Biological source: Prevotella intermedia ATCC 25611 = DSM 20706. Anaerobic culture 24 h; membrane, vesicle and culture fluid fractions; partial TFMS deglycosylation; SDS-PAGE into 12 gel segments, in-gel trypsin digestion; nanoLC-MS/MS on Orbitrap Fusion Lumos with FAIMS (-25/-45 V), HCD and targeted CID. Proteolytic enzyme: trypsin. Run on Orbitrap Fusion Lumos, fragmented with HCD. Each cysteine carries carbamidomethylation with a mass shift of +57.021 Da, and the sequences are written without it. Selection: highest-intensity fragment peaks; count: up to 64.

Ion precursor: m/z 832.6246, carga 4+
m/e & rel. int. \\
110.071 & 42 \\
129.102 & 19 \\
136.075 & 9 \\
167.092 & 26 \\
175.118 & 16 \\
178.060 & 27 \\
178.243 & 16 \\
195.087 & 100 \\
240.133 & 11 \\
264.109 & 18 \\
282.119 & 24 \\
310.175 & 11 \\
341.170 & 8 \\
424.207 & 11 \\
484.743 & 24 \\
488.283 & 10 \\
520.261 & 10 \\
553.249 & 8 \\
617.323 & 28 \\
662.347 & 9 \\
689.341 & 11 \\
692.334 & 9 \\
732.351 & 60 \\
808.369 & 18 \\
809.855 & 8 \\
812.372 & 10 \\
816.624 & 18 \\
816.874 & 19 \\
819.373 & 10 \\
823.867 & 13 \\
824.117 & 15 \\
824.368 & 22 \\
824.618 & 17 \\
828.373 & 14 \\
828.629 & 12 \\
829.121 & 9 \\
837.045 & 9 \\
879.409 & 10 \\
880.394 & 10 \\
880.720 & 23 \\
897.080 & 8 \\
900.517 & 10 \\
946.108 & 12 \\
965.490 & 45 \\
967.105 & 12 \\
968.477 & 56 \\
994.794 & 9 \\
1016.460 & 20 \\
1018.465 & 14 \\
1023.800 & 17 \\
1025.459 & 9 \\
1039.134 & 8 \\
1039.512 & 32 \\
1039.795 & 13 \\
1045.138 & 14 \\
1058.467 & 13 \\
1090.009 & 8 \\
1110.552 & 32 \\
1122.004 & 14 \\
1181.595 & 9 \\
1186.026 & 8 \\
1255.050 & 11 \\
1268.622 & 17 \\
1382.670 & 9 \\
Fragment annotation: {"175.118": "y1", "488.283": "y4", "617.323": "y5", "732.351": "y6", "968.477": "y8", "484.743": "y8^2", "1039.512": "y9", "520.261": "y9^2", "1110.552": "y10", "1181.595": "y11", "1268.622": "y12", "1382.670": "y13", "1186.026": "y20^2", "880.394": "y22^3", "967.105": "y24^3", "1045.138": "y26^3", "195.087": "b2", "282.119": "b3", "689.341": "b6", "264.109": "b3-H2O", "809.855": "b13-NH3^2", "167.092": "a2", "816.624": "precursor-CH4SO^4", "828.373": "precursor-NH3^4", "110.071": "H immonium", "136.075": "Y immonium", "816.874": "precursor-CH4SO^4 13C", "828.629": "precursor-NH3^4 13C"}
Best candidate: GHSFFIMHEKYEEM[Oxidation]YNSAAAHVDEIAER [strong, 85%]; GHSFFIM[Oxidation]HEKYEEMYNSAAAHVDEIAER [very weak, 15%]
Molecular formula: C146H211N39O47S2; Monoisotopic mass: 3326.4761 Da; Mass error: -2.0 ppm; Cleavages seen: 15 of 27; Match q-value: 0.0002; Order not fixed by the main ion series: G1-H2, F5-I6, M7-H8, E9-Y15, H21-V22, I25-E27